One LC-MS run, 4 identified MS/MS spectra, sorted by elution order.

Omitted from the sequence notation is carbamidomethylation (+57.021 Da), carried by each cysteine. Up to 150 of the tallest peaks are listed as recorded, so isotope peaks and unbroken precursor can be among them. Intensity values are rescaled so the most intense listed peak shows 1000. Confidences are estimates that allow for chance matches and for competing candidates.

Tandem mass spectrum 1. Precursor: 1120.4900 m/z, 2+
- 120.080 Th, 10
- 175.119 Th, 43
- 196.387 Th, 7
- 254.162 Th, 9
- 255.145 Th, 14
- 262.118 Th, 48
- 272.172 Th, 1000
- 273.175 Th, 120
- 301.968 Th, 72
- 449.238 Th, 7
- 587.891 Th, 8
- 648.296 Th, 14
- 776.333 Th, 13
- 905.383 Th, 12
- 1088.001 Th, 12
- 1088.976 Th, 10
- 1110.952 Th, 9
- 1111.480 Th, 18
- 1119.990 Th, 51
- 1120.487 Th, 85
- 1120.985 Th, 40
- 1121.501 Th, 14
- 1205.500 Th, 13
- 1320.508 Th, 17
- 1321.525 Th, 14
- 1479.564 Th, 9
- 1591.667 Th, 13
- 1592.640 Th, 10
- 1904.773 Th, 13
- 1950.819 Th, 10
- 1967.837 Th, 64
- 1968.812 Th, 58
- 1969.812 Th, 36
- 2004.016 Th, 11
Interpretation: FNIDSAGTIDYHEGNM[Oxidation]ADPR selected as M+1 (90%)
Annotation:
  120.080 Imm-F
  175.119 y1
  254.162 y2-H2O
  255.145 y2-NH3
  262.118 b2
  272.172 y2
  273.175 y2+i
  648.296 b6
  776.333 y7
  905.383 y8
  1111.480 p-NH3²⁺
  1119.990 p²⁺
  1120.487 p²⁺+i
  1120.985 p²⁺+2i
  1205.500 y10
  1320.508 y11
  1591.667 y14

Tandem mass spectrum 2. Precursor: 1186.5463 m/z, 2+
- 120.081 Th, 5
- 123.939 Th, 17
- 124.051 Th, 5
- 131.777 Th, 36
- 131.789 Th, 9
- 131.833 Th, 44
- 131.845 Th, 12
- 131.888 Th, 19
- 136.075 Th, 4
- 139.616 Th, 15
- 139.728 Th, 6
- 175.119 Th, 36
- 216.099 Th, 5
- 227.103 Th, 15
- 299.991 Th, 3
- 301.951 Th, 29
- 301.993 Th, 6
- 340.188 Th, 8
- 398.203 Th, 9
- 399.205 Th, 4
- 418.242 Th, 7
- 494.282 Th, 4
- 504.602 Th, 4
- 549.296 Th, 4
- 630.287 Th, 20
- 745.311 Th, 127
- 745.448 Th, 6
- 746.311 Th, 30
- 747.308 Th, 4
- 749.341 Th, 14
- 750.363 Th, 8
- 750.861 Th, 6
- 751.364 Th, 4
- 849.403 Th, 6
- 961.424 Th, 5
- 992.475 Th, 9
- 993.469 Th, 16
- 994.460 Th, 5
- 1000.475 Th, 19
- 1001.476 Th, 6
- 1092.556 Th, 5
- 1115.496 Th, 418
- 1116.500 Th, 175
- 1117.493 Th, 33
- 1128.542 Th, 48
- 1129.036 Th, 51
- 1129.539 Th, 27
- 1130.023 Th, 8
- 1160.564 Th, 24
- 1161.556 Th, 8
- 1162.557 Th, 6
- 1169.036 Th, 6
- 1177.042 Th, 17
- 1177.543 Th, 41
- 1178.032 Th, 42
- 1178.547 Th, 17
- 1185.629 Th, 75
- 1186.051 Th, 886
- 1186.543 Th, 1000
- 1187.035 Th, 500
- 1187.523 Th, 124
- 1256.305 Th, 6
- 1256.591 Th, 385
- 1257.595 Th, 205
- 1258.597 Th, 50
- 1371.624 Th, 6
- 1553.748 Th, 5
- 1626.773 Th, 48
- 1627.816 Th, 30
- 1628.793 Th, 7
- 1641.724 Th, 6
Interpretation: DRASAEDALADPYFSGLSNSER selected as M+1 (90%)
Annotation:
  120.081 Imm-F
  136.075 Imm-Y
  175.119 y1
  630.287 b6
  745.311 b7
  746.311 b7+i
  747.308 b7+2i
  849.403 y8
  1000.475 b10
  1001.476 b10+i
  1115.496 b11
  1116.500 b11+i
  1128.542 y21²⁺
  1129.036 y21²⁺+i
  1129.539 y21²⁺+2i
  1177.042 p-H2O²⁺
  1177.543 p-NH3²⁺
  1186.051 p²⁺
  1186.543 p²⁺+i
  1187.035 p²⁺+2i
  1256.591 y11
  1257.595 y11+i
  1258.597 y11+2i
  1371.624 y12
  1626.773 y15

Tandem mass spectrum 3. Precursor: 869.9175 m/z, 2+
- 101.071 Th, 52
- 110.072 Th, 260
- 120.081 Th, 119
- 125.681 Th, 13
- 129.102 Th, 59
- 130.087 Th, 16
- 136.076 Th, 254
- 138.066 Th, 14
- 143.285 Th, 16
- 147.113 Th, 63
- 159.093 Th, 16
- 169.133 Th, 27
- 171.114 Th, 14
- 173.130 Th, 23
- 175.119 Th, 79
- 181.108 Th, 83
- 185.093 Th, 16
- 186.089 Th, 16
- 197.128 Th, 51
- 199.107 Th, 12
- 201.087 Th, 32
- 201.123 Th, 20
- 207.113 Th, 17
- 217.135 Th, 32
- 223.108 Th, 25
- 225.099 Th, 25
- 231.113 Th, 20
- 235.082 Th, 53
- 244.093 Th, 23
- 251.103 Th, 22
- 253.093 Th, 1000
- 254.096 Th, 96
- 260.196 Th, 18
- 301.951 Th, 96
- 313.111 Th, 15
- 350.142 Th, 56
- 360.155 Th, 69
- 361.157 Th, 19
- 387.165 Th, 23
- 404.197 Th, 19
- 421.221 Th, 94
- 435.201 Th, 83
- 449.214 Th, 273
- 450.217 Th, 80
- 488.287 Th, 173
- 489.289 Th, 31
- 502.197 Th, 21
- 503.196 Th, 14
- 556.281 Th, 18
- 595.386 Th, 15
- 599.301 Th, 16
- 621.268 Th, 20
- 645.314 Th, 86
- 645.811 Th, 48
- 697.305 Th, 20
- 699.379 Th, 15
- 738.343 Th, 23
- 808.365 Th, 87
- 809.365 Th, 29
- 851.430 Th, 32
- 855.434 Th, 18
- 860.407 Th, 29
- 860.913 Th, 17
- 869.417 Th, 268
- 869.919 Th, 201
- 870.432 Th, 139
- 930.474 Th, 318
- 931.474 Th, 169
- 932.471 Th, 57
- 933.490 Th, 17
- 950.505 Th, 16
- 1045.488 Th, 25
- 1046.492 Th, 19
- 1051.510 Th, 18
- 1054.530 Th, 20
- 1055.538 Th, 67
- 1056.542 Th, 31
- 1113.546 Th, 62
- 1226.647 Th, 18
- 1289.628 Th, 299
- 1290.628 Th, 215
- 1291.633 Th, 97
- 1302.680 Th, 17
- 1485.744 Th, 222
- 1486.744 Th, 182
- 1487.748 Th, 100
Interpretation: HDPVPFDPLVADMER selected as M+1 (99%)
Annotation:
  110.072 Imm-H
  120.081 Imm-F
  169.133 internal PV-CO
  171.114 internal VA
  175.119 y1
  197.128 internal PV
  225.099 a2
  235.082 b2-H2O
  253.093 b2
  254.096 b2+i
  350.142 b3
  360.155 internal PFD
  361.157 internal PFD+i
  421.221 a4
  435.201 y3
  449.214 b4
  450.217 b4+i
  556.281 internal PVPFD
  621.268 y5
  645.314 y11²⁺
  645.811 y11²⁺+i
  808.365 b7
  809.365 b7+i
  860.407 p-H2O²⁺
  860.913 p-H2O²⁺+i
  869.417 p²⁺
  869.919 p²⁺+i
  930.474 y8
  931.474 y8+i
  932.471 y8+2i
  1045.488 y9
  1046.492 y9+i
  1289.628 y11
  1290.628 y11+i
  1291.633 y11+2i
  1485.744 y13
  1486.744 y13+i
  1487.748 y13+2i

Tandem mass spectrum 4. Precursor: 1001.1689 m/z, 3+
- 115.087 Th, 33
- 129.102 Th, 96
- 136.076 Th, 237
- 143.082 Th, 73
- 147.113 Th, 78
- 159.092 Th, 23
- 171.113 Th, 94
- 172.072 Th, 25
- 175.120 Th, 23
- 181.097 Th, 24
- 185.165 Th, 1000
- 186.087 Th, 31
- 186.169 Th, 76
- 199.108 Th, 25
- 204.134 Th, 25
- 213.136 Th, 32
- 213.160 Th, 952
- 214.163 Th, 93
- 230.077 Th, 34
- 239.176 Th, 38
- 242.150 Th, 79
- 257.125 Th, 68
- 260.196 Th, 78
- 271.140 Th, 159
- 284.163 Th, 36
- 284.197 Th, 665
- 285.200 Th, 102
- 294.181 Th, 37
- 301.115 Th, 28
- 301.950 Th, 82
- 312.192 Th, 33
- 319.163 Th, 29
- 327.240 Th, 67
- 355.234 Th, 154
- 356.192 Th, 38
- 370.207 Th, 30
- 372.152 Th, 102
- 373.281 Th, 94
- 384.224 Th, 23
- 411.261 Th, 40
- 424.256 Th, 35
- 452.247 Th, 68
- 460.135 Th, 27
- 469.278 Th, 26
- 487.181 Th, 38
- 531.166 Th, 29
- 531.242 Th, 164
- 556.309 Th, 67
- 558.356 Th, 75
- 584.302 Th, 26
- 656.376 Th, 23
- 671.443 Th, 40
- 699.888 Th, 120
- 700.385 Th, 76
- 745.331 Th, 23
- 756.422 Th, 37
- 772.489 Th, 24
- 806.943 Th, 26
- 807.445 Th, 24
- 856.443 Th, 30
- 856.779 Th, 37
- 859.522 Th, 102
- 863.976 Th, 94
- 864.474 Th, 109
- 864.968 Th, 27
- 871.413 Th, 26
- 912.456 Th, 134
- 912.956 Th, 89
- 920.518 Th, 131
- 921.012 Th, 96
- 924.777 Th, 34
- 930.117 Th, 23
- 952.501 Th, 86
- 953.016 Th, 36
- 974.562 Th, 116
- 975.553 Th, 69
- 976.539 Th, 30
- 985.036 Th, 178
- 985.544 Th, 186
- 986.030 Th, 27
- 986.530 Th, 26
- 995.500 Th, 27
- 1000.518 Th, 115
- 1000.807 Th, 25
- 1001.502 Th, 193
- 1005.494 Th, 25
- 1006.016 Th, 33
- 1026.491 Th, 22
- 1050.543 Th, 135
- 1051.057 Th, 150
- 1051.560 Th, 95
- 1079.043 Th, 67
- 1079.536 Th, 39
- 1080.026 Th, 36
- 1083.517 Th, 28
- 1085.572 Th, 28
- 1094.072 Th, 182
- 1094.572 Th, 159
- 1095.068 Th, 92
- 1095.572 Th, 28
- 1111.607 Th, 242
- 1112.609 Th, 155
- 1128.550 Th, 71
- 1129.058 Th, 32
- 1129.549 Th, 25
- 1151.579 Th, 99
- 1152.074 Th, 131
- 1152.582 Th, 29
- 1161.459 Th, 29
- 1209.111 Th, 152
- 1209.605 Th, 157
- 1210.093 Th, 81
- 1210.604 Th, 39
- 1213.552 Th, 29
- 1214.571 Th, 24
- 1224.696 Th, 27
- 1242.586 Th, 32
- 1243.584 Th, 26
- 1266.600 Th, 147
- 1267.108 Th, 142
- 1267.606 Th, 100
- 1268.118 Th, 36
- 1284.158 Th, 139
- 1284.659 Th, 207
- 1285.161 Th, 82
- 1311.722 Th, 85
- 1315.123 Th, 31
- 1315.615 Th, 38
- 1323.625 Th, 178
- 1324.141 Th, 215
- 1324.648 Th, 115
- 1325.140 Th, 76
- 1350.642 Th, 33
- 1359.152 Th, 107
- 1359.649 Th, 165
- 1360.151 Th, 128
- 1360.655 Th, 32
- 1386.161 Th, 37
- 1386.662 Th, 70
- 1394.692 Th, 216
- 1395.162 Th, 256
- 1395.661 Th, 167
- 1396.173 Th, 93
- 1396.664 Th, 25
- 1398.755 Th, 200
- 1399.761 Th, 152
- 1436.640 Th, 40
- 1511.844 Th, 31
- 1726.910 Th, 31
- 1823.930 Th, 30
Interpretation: IVAANDDDSMELNTISSIHDSTLGQLLK selected as M+1 (99%)
Annotation:
  115.087 internal AA-CO
  129.102 y1-H2O
  143.082 internal AA
  147.113 y1
  171.113 internal VA
  185.165 a2
  186.087 internal AN
  186.169 a2+i
  213.160 b2
  214.163 b2+i
  230.077 internal ND
  242.150 internal QL
  257.125 internal AAN
  260.196 y2
  284.197 b3
  285.200 b3+i
  301.115 internal AND
  327.240 a4
  355.234 b4
  356.192 internal VAAN
  372.152 internal AAND
  373.281 y3
  452.247 b5-NH3
  469.278 b5
  556.309 y10²⁺
  558.356 y5
  584.302 b6
  656.376 y12²⁺
  671.443 y6
  699.888 y13²⁺
  700.385 y13²⁺+i
  756.422 y14²⁺
  772.489 y7
  806.943 y15²⁺
  807.445 y15²⁺+i
  859.522 y8
  863.976 y16²⁺
  864.474 y16²⁺+i
  864.968 y16²⁺+2i
  920.518 y17²⁺
  921.012 y17²⁺+i
  930.117 y26³⁺
  974.562 y9
  985.036 y18²⁺
  985.544 y18²⁺+i
  1050.543 y19²⁺
  1085.572 y20-NH3²⁺
  1094.072 y20²⁺
  1094.572 y20²⁺+i
  1095.068 y20²⁺+2i
  1095.572 y20²⁺+3i
  1111.607 y10
  1112.609 y10+i
  1151.579 y21²⁺
  1152.074 y21²⁺+i
  1152.582 y21²⁺+2i
  1161.459 b11
  1209.111 y22²⁺
  1209.605 y22²⁺+i
  1213.552 b23-NH3²⁺
  1224.696 y11
  1266.600 y23²⁺
  1267.108 y23²⁺+i
  1267.606 y23²⁺+2i
  1268.118 y23²⁺+3i
  1311.722 y12
  1315.123 y24-NH3²⁺
  1315.615 y24-NH3²⁺+i
  1323.625 y24²⁺
  1350.642 y25-NH3²⁺
  1359.152 y25²⁺
  1359.649 y25²⁺+i
  1360.151 y25²⁺+2i
  1360.655 y25²⁺+3i
  1386.161 y26-NH3²⁺
  1386.662 y26-NH3²⁺+i
  1394.692 y26²⁺
  1398.755 y13
  1399.761 y13+i
  1511.844 y14
  1726.910 y16

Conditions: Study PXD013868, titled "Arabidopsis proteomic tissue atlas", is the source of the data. This one is from Arabidopsis thaliana. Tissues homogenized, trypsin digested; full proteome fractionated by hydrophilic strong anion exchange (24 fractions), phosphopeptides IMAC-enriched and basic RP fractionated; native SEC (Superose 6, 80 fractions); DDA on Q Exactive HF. Recorded for this sample: strain: Columbia-0; genotype: wild type. Protease used: trypsin. Fragmentation by HCD; spectra measured on Q Exactive HF.